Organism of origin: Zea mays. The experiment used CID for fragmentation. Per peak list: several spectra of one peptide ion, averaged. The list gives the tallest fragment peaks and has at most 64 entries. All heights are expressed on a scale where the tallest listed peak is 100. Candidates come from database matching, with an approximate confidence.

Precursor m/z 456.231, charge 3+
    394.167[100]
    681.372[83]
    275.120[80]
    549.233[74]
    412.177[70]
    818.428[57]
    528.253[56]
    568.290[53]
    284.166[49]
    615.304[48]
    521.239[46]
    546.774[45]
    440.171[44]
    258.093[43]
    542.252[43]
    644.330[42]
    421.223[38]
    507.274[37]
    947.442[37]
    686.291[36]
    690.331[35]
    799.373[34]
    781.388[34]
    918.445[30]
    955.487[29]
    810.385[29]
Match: HHHHHLFHHK (confidence 99%)
Modifications: none | Formula: C63H83N25O11
Annotated peaks: b2 275.120; y2 284.166; b3-H2O 394.167; b3 412.177; y3 421.223; a4 521.239; b8++ 542.252; y8++ 546.774; b4 549.233; y4 568.290; y9++ 615.304; y5 681.372; b5 686.291; b6 799.373; y6 818.428; y7 955.487